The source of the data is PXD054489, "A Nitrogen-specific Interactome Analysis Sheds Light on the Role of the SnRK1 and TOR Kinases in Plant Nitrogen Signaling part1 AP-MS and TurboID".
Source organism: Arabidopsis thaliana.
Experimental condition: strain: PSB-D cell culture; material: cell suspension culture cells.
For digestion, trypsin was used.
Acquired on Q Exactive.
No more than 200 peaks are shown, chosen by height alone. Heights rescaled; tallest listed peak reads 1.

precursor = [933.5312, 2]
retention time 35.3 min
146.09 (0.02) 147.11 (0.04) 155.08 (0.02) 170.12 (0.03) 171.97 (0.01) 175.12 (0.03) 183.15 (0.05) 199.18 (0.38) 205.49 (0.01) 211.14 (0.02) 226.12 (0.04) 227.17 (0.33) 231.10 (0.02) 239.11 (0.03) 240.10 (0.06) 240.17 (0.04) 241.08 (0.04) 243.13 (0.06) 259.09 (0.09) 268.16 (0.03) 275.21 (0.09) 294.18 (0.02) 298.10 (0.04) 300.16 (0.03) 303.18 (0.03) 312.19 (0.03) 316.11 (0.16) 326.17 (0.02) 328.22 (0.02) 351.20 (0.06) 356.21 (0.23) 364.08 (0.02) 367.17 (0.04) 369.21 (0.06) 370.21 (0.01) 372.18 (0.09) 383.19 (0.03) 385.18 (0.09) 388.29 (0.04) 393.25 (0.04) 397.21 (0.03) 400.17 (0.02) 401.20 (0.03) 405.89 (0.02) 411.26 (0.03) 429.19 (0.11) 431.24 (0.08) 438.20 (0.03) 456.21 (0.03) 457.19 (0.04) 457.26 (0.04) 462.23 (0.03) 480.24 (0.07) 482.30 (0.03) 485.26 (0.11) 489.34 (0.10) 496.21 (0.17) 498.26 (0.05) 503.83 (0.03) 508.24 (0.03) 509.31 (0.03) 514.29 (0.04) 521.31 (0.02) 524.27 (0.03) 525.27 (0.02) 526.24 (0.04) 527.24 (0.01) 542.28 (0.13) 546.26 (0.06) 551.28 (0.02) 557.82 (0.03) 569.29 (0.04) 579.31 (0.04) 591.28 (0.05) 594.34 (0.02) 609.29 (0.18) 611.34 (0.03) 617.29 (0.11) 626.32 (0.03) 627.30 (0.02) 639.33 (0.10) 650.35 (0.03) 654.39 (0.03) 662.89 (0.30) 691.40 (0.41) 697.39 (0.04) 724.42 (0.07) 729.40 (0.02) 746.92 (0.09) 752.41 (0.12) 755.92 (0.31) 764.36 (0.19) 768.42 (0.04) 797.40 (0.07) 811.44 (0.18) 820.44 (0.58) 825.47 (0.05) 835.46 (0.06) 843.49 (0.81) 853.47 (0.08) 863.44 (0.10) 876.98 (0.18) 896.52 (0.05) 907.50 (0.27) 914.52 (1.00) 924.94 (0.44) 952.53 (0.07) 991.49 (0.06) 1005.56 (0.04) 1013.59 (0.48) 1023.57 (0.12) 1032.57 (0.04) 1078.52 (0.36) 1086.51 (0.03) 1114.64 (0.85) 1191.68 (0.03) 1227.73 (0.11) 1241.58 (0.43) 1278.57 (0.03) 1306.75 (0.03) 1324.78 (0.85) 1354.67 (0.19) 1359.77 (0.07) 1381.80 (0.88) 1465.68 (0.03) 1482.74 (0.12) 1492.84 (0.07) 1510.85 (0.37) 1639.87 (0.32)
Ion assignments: {"147.11": "y(1) +K", "275.21": "y(2) +K", "388.29": "y(3) +I", "489.34": "y(4) +T", "843.49": "y(7) +PQE", "914.52": "y(8) +A", "1013.59": "y(9) +V", "1114.64": "y(10) +T", "557.82": "y(10)(2+)", "1227.73": "y(11) +I", "1324.78": "y(12) +P", "662.89": "y(12)(2+)", "1381.80": "y(13) +G", "691.40": "y(13)(2+)", "1510.85": "y(14) +E", "755.92": "y(14)(2+)", "1639.87": "y(15) +E", "820.44": "y(15)(2+)", "876.98": "y(16)(2+) +I", "227.17": "b(2) +II", "356.21": "b(3) +E", "485.26": "b(4) +E", "542.28": "b(5) +G", "639.33": "b(6) +P", "752.41": "b(7) +I", "853.47": "b(8) +T", "952.53": "b(9) +V", "1023.57": "b(10) +A", "729.40": "y(6)-NH3", "825.47": "y(7)-H2O", "896.52": "y(8)-H2O", "1306.75": "y(12)-H2O", "1492.84": "y(14)-H2O", "746.92": "y(14)-H2O(2+)", "811.44": "y(15)-H2O(2+)", "524.27": "b(5)-H2O", "835.46": "b(8)-H2O", "1005.56": "b(10)-H2O", "199.18": "a(2)", "328.22": "a(3)", "457.26": "a(4)", "514.29": "a(5)", "611.34": "a(6)", "724.42": "a(7)", "155.08": "internal-GP", "183.15": "internal-PI-CO", "211.14": "internal-PI", "226.12": "internal-PQ", "231.10": "internal-ET", "241.08": "internal-EE-H2O", "243.13": "internal-IE", "259.09": "internal-EE", "268.16": "internal-GPI", "298.10": "internal-EEG-H2O", "316.11": "internal-EEG", "369.21": "internal-GPIT", "397.21": "internal-EGPI", "429.19": "internal-IEEG", "456.21": "internal-PQET", "569.29": "internal-PQETI"}
Best hit: IIEEGPITVAPQETIKK
Match probability: 0.99
Also possible: nothing close
PTMs: none
Molecular formula: C84H144N20O27
Monoisotopic mass: 1865.0510 Da
Precursor mass error: -1.7 ppm
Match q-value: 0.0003
Neutral mass: 1865.048 Da